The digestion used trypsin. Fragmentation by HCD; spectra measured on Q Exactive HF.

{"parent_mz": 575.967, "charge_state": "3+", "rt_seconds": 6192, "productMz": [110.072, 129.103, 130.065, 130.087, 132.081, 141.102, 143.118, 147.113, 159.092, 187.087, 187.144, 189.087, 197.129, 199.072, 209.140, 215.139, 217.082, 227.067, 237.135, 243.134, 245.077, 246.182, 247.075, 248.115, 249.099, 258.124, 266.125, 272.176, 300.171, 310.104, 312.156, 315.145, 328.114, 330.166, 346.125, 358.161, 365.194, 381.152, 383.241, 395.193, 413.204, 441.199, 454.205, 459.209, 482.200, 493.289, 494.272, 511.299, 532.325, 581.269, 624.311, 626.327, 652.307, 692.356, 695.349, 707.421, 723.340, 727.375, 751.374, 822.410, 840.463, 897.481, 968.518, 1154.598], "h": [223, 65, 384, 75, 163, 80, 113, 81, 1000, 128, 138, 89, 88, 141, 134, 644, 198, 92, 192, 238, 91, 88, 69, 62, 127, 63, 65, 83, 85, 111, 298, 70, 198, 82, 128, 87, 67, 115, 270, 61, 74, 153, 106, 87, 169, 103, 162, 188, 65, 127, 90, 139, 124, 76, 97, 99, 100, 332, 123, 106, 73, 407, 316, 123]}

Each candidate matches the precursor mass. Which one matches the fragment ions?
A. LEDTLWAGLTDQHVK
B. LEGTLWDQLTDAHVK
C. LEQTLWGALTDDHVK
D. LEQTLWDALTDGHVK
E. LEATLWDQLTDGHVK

LEDTLWAGLTDQHVK, option A. Counting the matched b and y ions gives 13 for A, 4 for B, 4 for C, 5 for D and 5 for E.

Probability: 99%
Assigned peaks: 159.092: imm. W | 215.139: a2 | 897.481: y8 | 727.375: y6 | 968.518: y9 | 383.241: y3 | 243.134: b2 | 110.072: imm. H | 217.082: int DT | 328.114: int EDT-18 | 237.135: int HV | 511.299: y4 | 482.200: int TDQH | 494.272: y4-17 | 441.199: b4-18 | 199.072: int DT-18 | 626.327: y5 | 209.140: int HV-28 | 346.125: int EDT | 1154.598: y10 | 381.152: int DQH | 493.289: y4-18 | 227.067: int ED-18 | 245.077: int ED | 189.087: int DT-28 | 246.182: y2 | 358.161: b3 | 459.209: b4 | 300.171: int LW | 272.176: int LW-28 | 330.166: a3 | 147.113: y1 | 130.087: y1-17 | 840.463: y7 | 315.145: int WAG | 365.194: int QHV | 266.125: int QH | 129.103: y1-18 | 258.124: int WA